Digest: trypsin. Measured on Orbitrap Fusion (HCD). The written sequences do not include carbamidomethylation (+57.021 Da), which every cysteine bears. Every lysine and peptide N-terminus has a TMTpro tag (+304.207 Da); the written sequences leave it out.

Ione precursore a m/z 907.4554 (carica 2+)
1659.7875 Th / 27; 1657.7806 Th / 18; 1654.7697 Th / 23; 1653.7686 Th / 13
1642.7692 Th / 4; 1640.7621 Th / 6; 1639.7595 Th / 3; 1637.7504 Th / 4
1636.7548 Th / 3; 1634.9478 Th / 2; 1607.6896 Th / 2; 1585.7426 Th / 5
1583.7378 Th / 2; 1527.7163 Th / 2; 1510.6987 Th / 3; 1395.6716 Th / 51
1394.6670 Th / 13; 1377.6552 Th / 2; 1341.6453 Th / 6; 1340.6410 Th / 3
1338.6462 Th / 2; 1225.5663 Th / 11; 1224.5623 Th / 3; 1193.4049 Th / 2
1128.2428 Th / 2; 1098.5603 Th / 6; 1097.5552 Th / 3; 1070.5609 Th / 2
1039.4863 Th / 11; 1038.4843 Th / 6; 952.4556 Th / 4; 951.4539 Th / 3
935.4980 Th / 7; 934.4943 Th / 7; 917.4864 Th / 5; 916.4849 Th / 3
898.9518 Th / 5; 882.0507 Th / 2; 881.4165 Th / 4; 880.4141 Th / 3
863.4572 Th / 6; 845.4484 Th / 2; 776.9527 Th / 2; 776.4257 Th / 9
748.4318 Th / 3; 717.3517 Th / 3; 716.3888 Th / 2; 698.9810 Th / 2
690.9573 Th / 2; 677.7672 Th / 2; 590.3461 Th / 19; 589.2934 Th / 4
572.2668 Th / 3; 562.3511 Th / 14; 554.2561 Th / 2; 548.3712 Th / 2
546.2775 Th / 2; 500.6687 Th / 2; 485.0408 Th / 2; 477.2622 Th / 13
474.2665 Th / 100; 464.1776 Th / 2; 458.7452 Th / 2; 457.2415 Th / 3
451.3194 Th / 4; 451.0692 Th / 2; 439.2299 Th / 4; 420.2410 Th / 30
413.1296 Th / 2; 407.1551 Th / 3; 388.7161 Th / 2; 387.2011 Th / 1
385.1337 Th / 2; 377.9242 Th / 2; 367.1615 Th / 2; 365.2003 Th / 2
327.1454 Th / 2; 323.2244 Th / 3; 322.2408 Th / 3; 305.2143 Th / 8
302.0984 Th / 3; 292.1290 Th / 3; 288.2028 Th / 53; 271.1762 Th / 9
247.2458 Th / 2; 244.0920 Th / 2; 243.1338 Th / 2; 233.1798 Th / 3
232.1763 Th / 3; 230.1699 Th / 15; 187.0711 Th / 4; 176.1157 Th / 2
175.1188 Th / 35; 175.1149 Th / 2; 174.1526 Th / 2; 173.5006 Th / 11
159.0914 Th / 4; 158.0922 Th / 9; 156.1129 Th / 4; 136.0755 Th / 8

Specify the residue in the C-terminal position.
R, that is, arginine.

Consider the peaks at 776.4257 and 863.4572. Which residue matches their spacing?
Measured gap 87.0315 versus residue mass 87.0320: a match to serine (S).

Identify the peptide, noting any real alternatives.
* DGLWSAYQDGELR (99%)

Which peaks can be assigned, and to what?
474.2665 y4; 288.2028 y2; 175.1188 y1; 420.2410 b1; 590.3461 b3; 562.3511 a3; 477.2622 b2; 1394.6670 y12; 158.0922 y1-NH3; 776.4257 b4; 271.1762 y2-NH3; 136.0755 Y immonium; 305.2143 intact tag; 935.4980 b6 isotope; 934.4943 b6; 1038.4843 y9; 863.4572 b5; 159.0914 W immonium; 589.2934 y5; 187.0711 int(GE); 572.2668 y5-NH3; 1224.5623 y10; 457.2415 y4-NH3; 880.4141 y7; 1340.6410 b9; 951.4539 y8; 748.4318 a4; 717.3517 y6; 1097.5552 b7; 407.1551 int(YQD); 302.0984 int(DGE); 292.1290 int(YQ); 916.4849 b6-H2O; 845.4484 b5-H2O; 244.0920 int(QD); 243.1338 int(EL); 464.1776 int(YQDG); 387.2011 int(LWS)

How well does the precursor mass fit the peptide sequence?
Taking 907.4556 as the calculated m/z, the error equals -0.3 ppm.

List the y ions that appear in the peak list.
y1, y2, y4, y5, y6, y7, y8, y9, y10 and y12.

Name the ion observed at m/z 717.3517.
mz=717.3517; ion=y6; description=the last 6 residues (QDGELR), charge 1+